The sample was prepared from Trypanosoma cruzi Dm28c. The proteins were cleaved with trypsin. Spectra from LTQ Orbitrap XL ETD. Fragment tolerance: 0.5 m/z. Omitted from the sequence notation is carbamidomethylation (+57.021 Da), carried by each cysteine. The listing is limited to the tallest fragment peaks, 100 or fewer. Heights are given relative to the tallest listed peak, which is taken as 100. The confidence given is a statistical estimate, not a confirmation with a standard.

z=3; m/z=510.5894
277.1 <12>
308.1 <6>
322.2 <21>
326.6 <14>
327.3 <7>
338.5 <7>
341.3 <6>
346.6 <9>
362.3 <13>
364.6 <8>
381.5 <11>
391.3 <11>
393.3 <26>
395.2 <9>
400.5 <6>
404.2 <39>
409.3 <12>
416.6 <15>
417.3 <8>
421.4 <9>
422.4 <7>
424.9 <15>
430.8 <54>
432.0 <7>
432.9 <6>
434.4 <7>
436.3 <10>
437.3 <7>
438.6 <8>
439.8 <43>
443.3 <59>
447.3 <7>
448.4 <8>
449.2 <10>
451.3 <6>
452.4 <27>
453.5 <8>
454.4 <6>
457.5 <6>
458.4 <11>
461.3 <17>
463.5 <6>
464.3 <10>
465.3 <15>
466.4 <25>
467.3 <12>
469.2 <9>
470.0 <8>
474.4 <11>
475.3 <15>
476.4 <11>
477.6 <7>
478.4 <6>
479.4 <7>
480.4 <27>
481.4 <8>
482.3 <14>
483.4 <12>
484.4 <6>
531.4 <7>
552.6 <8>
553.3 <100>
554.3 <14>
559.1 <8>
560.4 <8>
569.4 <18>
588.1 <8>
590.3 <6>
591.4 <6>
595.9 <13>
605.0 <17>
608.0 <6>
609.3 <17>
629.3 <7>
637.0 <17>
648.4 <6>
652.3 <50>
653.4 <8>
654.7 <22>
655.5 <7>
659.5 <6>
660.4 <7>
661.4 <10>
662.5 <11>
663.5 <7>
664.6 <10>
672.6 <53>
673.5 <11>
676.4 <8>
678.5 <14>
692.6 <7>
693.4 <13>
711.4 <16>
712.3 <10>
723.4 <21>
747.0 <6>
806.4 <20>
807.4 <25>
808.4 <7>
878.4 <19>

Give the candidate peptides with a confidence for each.
LAHATDPTAVCAFR (confidence 99%)

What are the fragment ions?
553.3 -> y4 | 652.3 -> y5 | 723.4 -> y6 | 461.3 -> y8++ | 609.3 -> b6 | 807.4 -> b8 | 404.2 -> b8++ | 878.4 -> b9 | 439.8 -> b9++ | 678.5 -> b13++ | 430.8 -> b9-H2O++ | 322.2 -> y2 or b3 | 393.3 -> y3 or b4 | 569.4 -> y10++ or b11++ | 605.0 -> y11++ or b12++ | 554.3 -> y4 isotope | 653.4 -> y5 isotope | 808.4 -> b8 isotope

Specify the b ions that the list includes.
b6, b8, b9 and b13.

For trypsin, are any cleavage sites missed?
There are none.

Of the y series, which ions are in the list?
y4, y5, y6 and y8.